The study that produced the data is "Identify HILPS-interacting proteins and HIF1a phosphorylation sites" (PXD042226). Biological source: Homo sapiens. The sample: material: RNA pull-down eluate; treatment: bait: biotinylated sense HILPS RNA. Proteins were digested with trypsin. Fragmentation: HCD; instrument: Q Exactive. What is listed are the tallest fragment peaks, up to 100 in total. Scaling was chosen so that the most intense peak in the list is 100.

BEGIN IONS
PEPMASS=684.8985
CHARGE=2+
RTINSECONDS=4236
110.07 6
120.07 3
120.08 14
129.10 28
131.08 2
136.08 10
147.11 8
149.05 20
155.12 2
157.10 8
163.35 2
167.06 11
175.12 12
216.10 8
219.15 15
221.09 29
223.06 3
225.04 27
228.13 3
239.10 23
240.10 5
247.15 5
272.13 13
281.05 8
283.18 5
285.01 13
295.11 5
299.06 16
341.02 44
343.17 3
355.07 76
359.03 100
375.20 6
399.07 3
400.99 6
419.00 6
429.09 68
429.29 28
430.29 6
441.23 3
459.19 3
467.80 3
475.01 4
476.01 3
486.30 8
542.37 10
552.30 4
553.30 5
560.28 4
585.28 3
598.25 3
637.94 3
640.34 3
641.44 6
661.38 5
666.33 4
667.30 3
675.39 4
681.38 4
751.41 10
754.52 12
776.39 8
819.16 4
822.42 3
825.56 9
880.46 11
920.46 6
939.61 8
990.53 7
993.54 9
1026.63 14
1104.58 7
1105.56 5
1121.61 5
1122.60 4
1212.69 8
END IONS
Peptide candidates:
* GVDASNALVLPGKK, probability 0.99
Mods: none | Elemental formula: C60H105N17O19 | Matched intensity: 18% | Bond coverage: 10 of 13 | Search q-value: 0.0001 | Protein match: Probable ATP-dependent RNA helicase DHX37 (DHX37, Q8IY37)
Fragment matches:
129.10  a2
147.11  y1
157.10  b2
272.13  b3
343.17  b4
429.29  y4
542.37  y5
598.25  b7-NH3
641.44  y6
754.52  y7
825.56  y8
939.61  y9
1026.63  y10
1212.69  y12
Apparently also in the isolation window: FVQLEGAHPLEK/2 at m/z 684.37, with b2 247.15, y4 486.30, y7 751.41, y8 880.46, y9 993.54